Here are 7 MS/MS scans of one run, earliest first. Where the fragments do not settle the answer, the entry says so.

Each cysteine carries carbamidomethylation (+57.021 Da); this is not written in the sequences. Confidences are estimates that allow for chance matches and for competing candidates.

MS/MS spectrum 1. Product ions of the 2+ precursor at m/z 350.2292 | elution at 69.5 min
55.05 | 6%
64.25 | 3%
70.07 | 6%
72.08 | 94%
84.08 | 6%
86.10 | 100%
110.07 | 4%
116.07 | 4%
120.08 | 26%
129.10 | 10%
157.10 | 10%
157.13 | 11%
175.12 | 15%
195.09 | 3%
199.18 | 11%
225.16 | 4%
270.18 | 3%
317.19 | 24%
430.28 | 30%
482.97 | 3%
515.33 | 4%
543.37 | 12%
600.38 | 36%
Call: VGLIAAR (confidence 80%); else another sequence or form (confidence 20%)
Ion assignments:
72.08  imm V
86.10  imm L/I
129.10  a2
157.10  b2
175.12  y1
270.18  b3
317.19  y3
430.28  y4
543.37  y5
600.38  y6

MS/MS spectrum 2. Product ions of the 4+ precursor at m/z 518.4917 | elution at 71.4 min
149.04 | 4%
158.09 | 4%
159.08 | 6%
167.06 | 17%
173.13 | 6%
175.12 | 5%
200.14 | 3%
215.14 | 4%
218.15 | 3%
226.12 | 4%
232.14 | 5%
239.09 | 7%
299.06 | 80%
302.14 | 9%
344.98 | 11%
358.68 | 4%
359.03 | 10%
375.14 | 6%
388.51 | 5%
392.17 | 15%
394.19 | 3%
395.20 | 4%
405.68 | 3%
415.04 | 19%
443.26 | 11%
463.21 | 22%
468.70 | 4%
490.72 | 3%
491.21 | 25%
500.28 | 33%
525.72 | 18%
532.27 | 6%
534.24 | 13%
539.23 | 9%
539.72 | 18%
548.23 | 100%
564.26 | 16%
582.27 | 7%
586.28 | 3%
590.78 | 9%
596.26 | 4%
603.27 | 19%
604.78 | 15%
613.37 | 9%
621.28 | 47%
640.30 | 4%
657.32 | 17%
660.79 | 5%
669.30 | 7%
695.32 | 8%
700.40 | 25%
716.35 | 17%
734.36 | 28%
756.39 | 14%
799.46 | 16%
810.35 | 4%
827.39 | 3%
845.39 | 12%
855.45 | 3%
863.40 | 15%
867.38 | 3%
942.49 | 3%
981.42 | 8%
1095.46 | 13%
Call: no peptide assigned
Some peaks fit a peptide that may have been co-isolated: AKEEQAVVSLGPQAK (3+), giving b2 200.14, y2 218.15, y4 443.26, y5 500.28, y6 613.37, b6 657.32, y7 700.40, b7 756.39, y8 799.46, b8 855.45, b9 942.49

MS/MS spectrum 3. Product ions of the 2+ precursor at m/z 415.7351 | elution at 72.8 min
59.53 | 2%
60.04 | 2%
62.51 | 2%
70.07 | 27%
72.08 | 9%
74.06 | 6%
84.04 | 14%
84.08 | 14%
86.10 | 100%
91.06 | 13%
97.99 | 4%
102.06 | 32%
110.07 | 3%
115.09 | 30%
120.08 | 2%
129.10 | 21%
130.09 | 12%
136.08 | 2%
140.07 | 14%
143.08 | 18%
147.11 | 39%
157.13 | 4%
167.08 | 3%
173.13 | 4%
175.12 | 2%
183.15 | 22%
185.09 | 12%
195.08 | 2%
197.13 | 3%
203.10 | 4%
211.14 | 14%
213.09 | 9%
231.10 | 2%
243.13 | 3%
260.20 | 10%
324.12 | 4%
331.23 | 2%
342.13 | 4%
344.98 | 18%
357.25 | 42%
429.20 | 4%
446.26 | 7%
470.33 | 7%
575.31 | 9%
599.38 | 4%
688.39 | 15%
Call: AALEDAIK (confidence 95%)
Theoretical neutral mass: 829.4545 Da
Protein match: K Homology domain-containing protein (vgln-1, Q17832)
Position in protein: 771-778
Species: Caenorhabditis elegans
Stretches of unproven order: none
Ion assignments:
84.04  imm E-H2O
84.08  imm K-NH3
86.10  imm L/I
102.06  imm E
115.09  a2
129.10  y1-H2O
130.09  y1-NH3
143.08  b2
147.11  y1
243.13  int(LE)
260.20  y2
331.23  y3
429.20  int(ALED)
446.26  y4
575.31  y5
688.39  y6

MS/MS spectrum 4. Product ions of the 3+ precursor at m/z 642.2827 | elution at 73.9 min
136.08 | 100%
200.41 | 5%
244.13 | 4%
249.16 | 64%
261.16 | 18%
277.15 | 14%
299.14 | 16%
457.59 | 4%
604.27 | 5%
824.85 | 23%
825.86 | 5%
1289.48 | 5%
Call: YIYYDEGTREDCVNK (confidence 60%); else another sequence or form (confidence 40%)
Ion assignments:
136.08  imm Y
244.13  y2-NH3
249.16  a2
261.16  y2
277.15  b2
604.27  y10^2
824.85  y13^2

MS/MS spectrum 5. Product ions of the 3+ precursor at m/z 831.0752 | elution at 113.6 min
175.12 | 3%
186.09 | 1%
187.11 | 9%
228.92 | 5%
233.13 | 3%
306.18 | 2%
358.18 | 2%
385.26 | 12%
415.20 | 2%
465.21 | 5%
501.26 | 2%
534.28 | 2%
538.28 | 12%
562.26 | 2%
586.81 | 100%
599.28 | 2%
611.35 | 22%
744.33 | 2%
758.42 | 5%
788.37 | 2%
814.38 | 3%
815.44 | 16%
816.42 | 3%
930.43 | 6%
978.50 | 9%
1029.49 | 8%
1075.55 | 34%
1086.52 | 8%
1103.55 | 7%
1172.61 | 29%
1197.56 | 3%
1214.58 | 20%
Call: none found

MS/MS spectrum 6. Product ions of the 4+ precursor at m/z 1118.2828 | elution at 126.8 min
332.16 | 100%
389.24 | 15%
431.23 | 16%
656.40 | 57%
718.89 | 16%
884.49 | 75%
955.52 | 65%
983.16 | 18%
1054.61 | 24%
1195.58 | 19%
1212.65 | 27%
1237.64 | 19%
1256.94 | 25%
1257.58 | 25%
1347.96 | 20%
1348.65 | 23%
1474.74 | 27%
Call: no reliable match

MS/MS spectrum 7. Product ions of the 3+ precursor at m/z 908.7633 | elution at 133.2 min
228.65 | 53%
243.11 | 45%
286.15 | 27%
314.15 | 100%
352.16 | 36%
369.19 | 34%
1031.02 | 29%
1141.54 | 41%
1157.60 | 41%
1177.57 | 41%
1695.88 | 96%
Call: GANAMGYSNYPDNVIYKFCELAVK (confidence 60%); else another sequence or form (confidence 40%)
Ion assignments:
243.11  b3
286.15  a4
314.15  b4
1157.60  y9
1695.88  y14

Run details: Source organism: Caenorhabditis elegans. Young adult worms sonicated in PTS buffer; biotinylated proteins enriched on streptavidin agarose; reduced, alkylated, trypsin digested, detergent removed, C18 desalted. Sample details: material: whole animals, neuronal proteins labelled by TurboID; genotype: pkc-1(nj3) loss of function; pan-neuronal TurboID; time: young adult; extract: streptavidin-enriched proteins, total peptides. The proteins had been digested by trypsin. Instrument: Q Exactive HF, HCD.